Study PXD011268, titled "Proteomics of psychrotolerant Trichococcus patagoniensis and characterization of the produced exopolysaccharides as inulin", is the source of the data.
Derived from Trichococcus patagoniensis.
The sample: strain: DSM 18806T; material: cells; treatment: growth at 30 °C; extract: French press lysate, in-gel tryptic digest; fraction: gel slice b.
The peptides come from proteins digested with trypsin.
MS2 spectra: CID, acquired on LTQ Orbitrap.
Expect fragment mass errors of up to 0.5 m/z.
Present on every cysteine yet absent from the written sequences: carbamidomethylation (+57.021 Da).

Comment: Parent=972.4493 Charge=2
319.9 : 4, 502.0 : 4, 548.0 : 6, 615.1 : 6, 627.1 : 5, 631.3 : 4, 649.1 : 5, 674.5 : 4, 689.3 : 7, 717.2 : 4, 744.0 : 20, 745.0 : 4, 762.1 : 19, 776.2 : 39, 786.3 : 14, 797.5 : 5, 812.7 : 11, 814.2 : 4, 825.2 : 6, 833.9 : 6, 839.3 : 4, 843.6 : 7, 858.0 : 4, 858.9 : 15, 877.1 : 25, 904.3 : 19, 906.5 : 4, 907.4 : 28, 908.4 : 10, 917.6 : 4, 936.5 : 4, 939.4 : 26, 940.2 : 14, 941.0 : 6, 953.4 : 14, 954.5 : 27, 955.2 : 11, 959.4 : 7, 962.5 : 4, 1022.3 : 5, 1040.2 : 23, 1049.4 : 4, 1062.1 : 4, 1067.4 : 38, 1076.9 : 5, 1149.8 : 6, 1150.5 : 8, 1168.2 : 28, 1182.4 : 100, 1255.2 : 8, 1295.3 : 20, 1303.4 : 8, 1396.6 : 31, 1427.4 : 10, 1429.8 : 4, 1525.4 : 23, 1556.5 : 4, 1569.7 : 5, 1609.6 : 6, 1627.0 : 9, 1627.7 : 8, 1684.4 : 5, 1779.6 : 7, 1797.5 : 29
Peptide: GFDVETLDYQSGDEAGIK, 0.99
Modified residues: none
Calculated monoisotopic mass: 1942.8796 Da
Intensity explained: 66%
Measured neutral mass: 1942.884 Da
Peak labels:
m/z 689.3: y7
m/z 776.2: y8
m/z 904.3: y9
m/z 1067.4: y10
m/z 1182.4: y11
m/z 1396.6: y13
m/z 1525.4: y14
m/z 812.7: y15^2+
m/z 319.9: b3
m/z 548.0: b5
m/z 649.1: b6
m/z 762.1: b7
m/z 877.1: b8
m/z 1040.2: b9
m/z 1168.2: b10
m/z 1255.2: b11
m/z 1427.4: b13
m/z 1556.5: b14
m/z 1627.7: b15
m/z 1684.4: b16
m/z 1797.5: b17
m/z 615.1: y6-17
m/z 1049.4: y10-18
m/z 744.0: b7-18
m/z 858.9: b8-18
m/z 1022.3: b9-18
m/z 1609.6: b15-18
m/z 1779.6: b17-18
m/z 1295.3: y12 or b12-17
m/z 745.0: b7-18 isotope